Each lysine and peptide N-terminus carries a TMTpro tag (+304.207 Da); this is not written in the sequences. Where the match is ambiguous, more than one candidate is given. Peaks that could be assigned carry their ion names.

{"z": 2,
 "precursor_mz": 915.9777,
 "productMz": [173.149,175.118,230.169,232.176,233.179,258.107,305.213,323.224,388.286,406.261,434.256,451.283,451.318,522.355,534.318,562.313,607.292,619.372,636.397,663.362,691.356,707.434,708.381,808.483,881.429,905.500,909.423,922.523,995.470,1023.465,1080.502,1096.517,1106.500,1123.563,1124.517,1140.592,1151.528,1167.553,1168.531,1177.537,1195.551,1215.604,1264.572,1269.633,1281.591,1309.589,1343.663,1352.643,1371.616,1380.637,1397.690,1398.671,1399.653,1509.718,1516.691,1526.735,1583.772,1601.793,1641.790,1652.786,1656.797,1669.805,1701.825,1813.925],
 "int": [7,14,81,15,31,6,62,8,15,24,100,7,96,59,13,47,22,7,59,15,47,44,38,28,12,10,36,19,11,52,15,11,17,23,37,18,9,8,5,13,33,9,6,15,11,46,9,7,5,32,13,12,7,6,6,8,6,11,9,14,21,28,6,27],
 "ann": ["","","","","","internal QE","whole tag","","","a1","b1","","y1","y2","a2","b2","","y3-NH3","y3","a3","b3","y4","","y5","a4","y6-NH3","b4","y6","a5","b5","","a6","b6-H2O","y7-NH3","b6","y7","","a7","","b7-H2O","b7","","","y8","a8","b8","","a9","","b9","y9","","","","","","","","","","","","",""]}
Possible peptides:
* EQEW(diox)NTANAK, probability 90%
PTMs: dioxidation on W4; Molecular formula: C66[13C]14H125N17[15N]4O27; Mass error: +0.2 ppm; Source protein: RAB7A-interacting MON1-CCZ1 complex subunit 1 (Rimoc1, Q8BR90); Position in protein: 274-283; Organism: Mus musculus; Measured neutral mass: 1829.941 Da; Stretches of unproven order: none

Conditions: The sample was taken from Mus musculus. The digestion used trypsin. The peptides were measured on Orbitrap Fusion Lumos.